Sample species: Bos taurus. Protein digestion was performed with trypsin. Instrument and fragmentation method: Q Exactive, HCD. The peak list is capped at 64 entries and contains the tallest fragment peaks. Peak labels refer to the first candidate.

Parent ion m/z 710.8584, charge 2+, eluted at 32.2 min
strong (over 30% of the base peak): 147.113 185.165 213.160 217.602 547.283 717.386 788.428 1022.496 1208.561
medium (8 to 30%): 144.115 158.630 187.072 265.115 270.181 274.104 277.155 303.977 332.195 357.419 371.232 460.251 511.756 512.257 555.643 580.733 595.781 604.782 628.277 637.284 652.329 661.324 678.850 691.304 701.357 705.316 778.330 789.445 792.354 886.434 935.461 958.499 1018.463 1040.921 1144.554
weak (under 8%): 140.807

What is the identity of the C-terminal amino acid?
That is lysine (K).

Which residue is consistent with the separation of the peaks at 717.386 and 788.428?
The interval measures 71.042 and matches alanine (A), residue mass 71.037.

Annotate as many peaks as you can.
147.113 y1
185.165 a2
187.072 int GE
213.160 b2
270.181 b3
274.104 int GES
332.195 y3
460.251 y4
547.283 y5
595.781 y12-H2O++
604.782 y12++
661.324 y13++
717.386 y7
788.428 y8
935.461 y9
958.499 y10-CH4SO
1022.496 y10
1144.554 y12-CH4SO
1208.561 y12

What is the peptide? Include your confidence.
{"VLGESM(+15.99)AGISQNAK": "almost certain"}

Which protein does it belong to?
Talin 2 (TLN2, F1MQI1), residues 1415 to 1428.

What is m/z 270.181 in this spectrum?
You are looking at b3 at m/z 270.181, which corresponds to the first 3 residues (VLG), charge 1+.

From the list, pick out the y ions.
y1, y3, y4, y5, y7, y8, y9, y10, y12 and y13.

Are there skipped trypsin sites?
No, none.